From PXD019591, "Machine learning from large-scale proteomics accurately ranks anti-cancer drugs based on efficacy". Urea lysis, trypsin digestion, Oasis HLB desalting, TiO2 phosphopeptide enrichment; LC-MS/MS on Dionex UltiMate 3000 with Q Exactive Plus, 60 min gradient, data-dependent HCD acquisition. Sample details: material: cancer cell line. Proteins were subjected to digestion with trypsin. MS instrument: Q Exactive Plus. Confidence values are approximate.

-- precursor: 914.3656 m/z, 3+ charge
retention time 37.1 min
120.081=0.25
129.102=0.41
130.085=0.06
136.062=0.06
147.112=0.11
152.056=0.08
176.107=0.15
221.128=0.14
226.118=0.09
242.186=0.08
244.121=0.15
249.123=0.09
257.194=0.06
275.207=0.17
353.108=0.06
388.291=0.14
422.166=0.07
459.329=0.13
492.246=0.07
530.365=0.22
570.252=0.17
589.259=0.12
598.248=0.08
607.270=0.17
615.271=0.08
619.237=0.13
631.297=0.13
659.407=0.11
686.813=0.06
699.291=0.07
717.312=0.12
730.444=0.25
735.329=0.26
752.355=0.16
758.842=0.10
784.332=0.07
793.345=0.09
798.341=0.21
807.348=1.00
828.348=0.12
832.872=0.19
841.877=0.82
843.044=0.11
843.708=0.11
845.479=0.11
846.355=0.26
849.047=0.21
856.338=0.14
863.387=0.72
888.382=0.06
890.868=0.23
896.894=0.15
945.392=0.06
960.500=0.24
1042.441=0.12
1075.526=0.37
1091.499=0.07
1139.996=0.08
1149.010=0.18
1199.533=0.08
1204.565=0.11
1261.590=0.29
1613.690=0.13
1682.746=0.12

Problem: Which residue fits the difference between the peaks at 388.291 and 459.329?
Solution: A difference of 71.038 is observed; it matches alanine (A), residue mass 71.037.

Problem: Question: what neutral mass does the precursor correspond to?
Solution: 2740.075 Da = 3 × (m/z − 1.00728).

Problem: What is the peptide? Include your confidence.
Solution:
* FTDKDQQPS(+79.97)GS(+79.97)EGEDDDAEAALKK: 99%

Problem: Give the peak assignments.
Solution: 120.081 Imm-F, 129.102 y1-H2O, 130.085 y1-NH3, 147.112 y1, 221.128 a2, 226.118 int QP, 242.186 int LK, 249.123 b2, 275.207 y2, 388.291 y3, 459.329 y4, 492.246 b4, 530.365 y5, 589.259 b5-H2O, 607.270 b5, 631.297 y12^2, 659.407 y6, 686.813 y13-H2O^2, 717.312 b6-H2O, 730.444 y7, 735.329 b6, 758.842 y15-H3PO4^2, 845.479 y8, 846.355 b7-NH3, 863.387 b7, 890.868 y17-H3PO4^2, 960.500 y9, 1075.526 y10, 1204.565 y11, 1261.590 y12

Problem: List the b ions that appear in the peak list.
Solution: b2, b4, b5, b6 and b7.